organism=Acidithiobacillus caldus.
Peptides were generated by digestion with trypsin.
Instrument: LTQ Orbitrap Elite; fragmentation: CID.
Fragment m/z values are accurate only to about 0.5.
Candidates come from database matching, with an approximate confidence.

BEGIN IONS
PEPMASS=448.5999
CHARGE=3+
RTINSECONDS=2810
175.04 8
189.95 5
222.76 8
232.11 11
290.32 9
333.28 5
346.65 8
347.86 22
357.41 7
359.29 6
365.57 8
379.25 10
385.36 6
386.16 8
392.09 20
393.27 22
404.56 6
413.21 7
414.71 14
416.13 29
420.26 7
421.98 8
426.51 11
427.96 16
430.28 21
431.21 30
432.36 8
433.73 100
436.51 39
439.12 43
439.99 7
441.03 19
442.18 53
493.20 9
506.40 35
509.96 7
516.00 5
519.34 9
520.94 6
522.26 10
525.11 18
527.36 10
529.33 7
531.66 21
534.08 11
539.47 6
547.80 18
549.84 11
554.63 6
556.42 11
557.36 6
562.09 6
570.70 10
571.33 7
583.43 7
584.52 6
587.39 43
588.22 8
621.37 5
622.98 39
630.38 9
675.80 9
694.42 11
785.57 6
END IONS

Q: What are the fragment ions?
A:
| m/z | ion |
|---|---|
| 359.29 | y3 +IVK |
| 587.39 | y5 +LD |
| 392.09 | y11 3+ |
| 622.98 | y12 2+ +A |
| 379.25 | b8 2+ |
| 493.20 | b10 2+ +LD |
| 549.84 | b11 2+ or y10-H2O 2+ |
| 588.22 | y5 13C |

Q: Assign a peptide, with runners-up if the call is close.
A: VAGHAAHILDIVK - probable